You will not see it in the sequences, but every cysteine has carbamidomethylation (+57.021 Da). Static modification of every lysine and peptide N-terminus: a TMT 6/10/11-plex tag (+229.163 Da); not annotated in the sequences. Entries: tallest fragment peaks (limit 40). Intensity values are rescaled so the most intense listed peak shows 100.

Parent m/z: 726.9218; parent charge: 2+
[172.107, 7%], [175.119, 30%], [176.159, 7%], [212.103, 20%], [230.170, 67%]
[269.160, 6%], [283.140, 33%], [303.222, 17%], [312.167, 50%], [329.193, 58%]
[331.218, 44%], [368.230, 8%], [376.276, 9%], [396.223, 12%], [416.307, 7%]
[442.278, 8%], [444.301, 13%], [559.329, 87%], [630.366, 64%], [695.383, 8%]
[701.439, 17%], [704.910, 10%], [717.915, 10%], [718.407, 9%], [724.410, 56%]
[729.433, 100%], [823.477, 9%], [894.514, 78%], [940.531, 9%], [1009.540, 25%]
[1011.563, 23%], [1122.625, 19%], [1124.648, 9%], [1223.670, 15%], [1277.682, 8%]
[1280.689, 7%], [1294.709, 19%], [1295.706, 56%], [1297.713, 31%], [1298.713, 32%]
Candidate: TIDAVPNAIPGR 0.99
Mods: only the fixed ones; Matched intensity: 79%; Backbone bonds with an ion: 9 of 11; Precursor neutral mass: 1451.829 Da; Order not shown by the fragments: P6-N7, P10-G11
Fragment ions: 175.119 (y1), 329.193 (y3), 442.278 (y4), 724.410 (y7), 823.477 (y8), 894.514 (y9), 1009.540 (y10), 1122.625 (y11), 331.218 (b1), 444.301 (b2), 559.329 (b3), 630.366 (b4), 729.433 (b5), 940.531 (b7), 1011.563 (b8), 1124.648 (b9), 312.167 (y3-NH3), 303.222 (a1), 416.307 (a2), 701.439 (a5), 717.915 (precursor-H2O++), 718.407 (precursor-NH3++), 212.103 (int(PN)), 283.140 (int(PNA)), 396.223 (int(PNAI)), 230.170 (cleaved tag)

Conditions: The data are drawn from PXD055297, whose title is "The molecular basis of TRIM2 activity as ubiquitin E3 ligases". Species listed for the study: Homo sapiens and Mus musculus. Recorded for this sample: method: TMT isobaric labelling, high pH reversed-phase fractionation, nanoLC-MS/MS DDA; fraction: fraction 10. Digested with trypsin. Fragmentation type: HCD.